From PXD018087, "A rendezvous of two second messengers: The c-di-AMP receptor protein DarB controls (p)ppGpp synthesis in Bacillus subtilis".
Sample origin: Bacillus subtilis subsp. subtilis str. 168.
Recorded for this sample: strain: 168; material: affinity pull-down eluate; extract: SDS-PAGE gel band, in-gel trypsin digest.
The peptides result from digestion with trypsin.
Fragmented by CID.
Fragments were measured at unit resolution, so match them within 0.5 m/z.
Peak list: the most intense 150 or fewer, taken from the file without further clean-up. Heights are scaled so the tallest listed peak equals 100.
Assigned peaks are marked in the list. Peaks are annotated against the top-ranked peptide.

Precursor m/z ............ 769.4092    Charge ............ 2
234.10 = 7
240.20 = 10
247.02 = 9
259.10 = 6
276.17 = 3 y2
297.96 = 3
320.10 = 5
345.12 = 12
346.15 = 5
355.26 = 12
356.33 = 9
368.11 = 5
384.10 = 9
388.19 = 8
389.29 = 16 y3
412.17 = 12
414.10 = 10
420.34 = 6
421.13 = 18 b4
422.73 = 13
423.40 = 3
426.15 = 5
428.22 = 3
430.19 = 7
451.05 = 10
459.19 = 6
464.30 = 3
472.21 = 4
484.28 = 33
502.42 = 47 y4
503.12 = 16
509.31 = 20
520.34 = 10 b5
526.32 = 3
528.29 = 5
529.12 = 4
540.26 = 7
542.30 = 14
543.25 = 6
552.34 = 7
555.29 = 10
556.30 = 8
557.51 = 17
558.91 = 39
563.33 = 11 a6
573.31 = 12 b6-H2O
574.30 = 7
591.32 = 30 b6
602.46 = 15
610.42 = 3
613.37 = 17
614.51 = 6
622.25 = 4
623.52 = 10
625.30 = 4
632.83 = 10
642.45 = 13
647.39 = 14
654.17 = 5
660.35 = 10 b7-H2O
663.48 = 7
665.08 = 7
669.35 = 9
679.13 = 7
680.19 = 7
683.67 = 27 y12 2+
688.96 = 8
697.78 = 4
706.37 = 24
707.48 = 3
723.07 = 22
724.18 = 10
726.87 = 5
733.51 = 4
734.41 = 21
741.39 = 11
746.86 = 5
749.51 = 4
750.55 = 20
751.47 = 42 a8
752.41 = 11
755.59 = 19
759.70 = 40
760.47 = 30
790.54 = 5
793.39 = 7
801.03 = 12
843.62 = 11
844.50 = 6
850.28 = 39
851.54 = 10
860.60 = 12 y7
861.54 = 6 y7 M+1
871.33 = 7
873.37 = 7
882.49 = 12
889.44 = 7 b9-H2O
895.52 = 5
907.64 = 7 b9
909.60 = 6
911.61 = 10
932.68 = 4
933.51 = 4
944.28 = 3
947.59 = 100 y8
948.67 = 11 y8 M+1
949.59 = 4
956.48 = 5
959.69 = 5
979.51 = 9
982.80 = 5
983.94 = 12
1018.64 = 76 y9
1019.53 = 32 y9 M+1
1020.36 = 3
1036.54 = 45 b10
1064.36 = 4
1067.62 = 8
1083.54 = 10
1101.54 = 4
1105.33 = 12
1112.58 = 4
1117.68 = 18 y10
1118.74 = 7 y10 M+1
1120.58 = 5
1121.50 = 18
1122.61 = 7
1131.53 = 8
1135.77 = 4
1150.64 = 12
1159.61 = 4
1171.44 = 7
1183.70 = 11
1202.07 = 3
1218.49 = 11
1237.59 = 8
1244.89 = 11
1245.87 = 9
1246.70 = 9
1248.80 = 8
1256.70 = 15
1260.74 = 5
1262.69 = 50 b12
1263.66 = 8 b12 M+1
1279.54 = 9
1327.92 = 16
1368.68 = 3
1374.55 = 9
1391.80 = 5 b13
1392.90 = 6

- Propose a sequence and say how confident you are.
  - TAFTVASTQELIEK (0.99)

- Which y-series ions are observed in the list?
  y2, y3, y4, y7, y8, y9, y10 and y12.

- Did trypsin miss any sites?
  Missed sites: 0.